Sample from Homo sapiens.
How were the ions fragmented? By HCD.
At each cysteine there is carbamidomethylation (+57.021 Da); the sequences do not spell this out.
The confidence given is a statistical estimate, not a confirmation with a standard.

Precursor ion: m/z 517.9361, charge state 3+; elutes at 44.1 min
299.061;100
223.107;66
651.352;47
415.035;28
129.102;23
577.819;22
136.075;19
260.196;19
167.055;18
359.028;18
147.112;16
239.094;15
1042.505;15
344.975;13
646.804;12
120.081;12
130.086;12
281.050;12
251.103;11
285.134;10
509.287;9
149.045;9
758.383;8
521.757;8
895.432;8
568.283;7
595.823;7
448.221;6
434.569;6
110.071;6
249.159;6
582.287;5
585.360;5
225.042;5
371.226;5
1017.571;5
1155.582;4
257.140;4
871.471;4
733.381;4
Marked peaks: [(147.112, "y1 +K"), (260.196, "y2 +L"), (585.360, "y5 +PVE"), (1017.571, "y8 +FRE"), (509.287, "y8²⁺"), (577.819, "y9²⁺ +H"), (651.352, "y10²⁺ +F"), (434.569, "y10³⁺"), (251.103, "b2 +SY"), (582.287, "b9²⁺"), (646.804, "b10²⁺ +E"), (129.102, "y1-H2O"), (130.086, "y1-NH3"), (371.226, "y3-H2O"), (223.107, "a2"), (257.140, "internal FH-CO"), (285.134, "internal FH"), (110.071, "imm(H)"), (120.081, "imm(F)"), (136.075, "imm(Y)")]
Suggested sequence: SYFHFREPVELK, 99%
Modifications: none; Formula: C74H106N18O19; Calculated mass: 1550.7882 Da; Error: -1.1 ppm; Explained intensity: 52%; Bonds covered: 7 of 11; Protein match: Radial spoke head protein 9 homolog (RSPH9, Q9H1X1); Protein positions: 186-197; Species: Homo sapiens; Residues the ladder does not order: S1-Y2, F5-E7, P8-V9